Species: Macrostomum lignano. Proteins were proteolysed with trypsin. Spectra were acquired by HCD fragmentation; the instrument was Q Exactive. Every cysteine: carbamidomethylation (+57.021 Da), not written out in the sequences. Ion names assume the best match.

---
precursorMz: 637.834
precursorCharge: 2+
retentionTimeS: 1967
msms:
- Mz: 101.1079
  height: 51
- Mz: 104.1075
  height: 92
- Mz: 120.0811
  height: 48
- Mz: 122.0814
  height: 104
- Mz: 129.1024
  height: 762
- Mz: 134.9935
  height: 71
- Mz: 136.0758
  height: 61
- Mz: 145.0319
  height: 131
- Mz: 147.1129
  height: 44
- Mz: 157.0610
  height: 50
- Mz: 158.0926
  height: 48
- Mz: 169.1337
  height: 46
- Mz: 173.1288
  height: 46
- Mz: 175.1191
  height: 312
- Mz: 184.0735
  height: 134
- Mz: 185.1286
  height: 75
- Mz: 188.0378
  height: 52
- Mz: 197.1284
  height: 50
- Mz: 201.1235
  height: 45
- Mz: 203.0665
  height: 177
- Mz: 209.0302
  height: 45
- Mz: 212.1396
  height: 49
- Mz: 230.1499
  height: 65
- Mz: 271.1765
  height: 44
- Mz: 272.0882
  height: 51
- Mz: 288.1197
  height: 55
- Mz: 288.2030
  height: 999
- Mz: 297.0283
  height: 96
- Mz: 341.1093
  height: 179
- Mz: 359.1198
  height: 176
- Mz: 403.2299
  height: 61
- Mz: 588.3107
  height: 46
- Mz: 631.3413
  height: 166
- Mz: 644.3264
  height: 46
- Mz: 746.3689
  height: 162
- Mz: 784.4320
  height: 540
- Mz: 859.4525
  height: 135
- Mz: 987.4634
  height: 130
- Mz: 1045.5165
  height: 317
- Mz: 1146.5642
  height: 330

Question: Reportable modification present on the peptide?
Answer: No, nothing to report.

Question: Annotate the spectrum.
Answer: [(288.2030, "y(2)"), (1146.5642, "y(10)"), (1045.5165, "y(9)"), (175.1191, "y(1)"), (631.3413, "y(5)"), (746.3689, "y(6)"), (859.4525, "y(7)"), (987.4634, "b(9)"), (230.1499, "b(2)"), (403.2299, "y(3)"), (288.1197, "int. TGE"), (101.1079, "a(1)"), (212.1396, "b(2)-H2O"), (158.0926, "y(1)-NH3"), (644.3264, "b(6)"), (271.1765, "y(2)-NH3")]

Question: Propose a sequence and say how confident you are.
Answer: KTGEIDVEDLR - high, 99%